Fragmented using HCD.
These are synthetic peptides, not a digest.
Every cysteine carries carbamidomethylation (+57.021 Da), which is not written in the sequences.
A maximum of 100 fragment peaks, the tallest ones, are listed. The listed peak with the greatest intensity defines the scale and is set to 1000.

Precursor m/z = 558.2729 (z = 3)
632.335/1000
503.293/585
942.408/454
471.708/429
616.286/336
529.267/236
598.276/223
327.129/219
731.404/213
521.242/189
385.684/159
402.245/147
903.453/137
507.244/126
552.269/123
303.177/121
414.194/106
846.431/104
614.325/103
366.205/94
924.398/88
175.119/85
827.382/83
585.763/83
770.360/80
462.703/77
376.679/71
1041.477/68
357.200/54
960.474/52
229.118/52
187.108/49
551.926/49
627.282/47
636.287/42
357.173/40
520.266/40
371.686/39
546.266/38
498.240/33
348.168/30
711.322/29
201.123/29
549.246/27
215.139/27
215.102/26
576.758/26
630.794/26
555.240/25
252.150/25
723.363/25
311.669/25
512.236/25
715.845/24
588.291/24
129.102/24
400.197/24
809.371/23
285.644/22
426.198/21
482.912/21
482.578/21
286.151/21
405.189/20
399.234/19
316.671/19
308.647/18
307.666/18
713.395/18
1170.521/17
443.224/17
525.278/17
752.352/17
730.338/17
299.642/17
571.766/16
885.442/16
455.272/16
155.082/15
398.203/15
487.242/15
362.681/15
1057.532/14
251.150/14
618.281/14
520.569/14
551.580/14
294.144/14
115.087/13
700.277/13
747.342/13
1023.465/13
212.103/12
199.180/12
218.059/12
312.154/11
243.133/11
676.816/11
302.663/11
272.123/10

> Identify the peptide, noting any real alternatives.
* ELRGCPGGDVETVQR, confident, 99%

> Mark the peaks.
632.335 = y5, 503.293 = y4, 942.408 = b9, 471.708 = b9^2, 616.286 = b5, 529.267 = y10^2, 598.276 = b5-18, 327.129 = internal-PGGD, 731.404 = y6, 521.242 = b10^2, 385.684 = b7^2, 402.245 = y3, 903.453 = y8, 552.269 = precursor-18^3, 303.177 = y2, 414.194 = b8^2, 846.431 = y7, 614.325 = y5-18, 366.205 = y6^2, 924.398 = b9-18, 175.119 = y1, 827.382 = b8, 585.763 = b11^2, 770.360 = b7, 462.703 = b9-18^2, 376.679 = b7-18^2, 1041.477 = b10, 357.200 = y6-18^2, 960.474 = y9, 229.118 = internal-VE, 187.108 = internal-DV-28, 627.282 = b12-18^2, 636.287 = b12^2, 357.173 = b6^2, 520.266 = y10-18^2, 348.168 = b6-18^2, 201.123 = internal-TV, 215.139 = a2, 215.102 = internal-DV, 576.758 = b11-18^2, 555.240 = internal-PGGDVE, 252.150 = y4^2, 512.236 = b10-18^2, 715.845 = y13^2, 588.291 = a5, 809.371 = b8-18, 426.198 = internal-PGGDV, 286.151 = y2-17, 405.189 = b8-18^2, 399.234 = b3, 316.671 = y5^2, 308.647 = b5^2, 307.666 = y5-18^2, 713.395 = y6-18, 1170.521 = b11, 443.224 = y8-18^2, 752.352 = b7-18, 299.642 = b5-18^2, 885.442 = y8-18, 155.082 = internal-PG, 487.242 = internal-LRGC, 1057.532 = y10, 1023.465 = b10-18, 212.103 = internal-PGG, 218.059 = internal-GC, 243.133 = b2, 676.816 = b13-18^2, 272.123 = internal-GDV